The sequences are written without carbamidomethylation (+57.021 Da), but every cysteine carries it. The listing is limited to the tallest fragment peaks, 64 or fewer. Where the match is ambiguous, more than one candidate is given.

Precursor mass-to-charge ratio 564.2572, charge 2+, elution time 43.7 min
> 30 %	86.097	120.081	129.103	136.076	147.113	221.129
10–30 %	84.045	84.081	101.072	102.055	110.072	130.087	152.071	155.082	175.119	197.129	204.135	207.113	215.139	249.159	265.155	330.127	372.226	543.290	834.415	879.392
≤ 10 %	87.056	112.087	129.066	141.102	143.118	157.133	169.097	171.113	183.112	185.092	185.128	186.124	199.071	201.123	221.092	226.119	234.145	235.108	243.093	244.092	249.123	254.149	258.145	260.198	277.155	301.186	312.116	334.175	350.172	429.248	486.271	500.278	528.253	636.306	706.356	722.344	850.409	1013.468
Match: TFNESCELK
How sure: secure, 98%
PTMs: only the fixed ones; Theoretical neutral mass: 1126.4965 Da; Error: +3.0 ppm; Explained intensity: 41%; Source protein: Innexin-5 (inx-5, Q23027); Location: 130-138; Organism: Caenorhabditis elegans; Precursor neutral mass: 1126.500 Da
Matched peaks: imm E-H2O at 84.045; imm K-NH3 at 84.081; imm L/I at 86.097; imm N at 87.056; imm E at 102.055; imm F at 120.081; y1-H2O at 129.103; y1-NH3 at 130.087; y1 at 147.113; a2 at 221.129; b2 at 249.123; y2 at 260.198; y5 at 636.306; y7 at 879.392

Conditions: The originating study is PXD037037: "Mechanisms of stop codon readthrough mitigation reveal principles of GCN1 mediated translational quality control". The study's record names Caenorhabditis elegans and Homo sapiens. Protein cleavage by trypsin. The mass spectrometer used was Q Exactive HF, with HCD as the fragmentation method.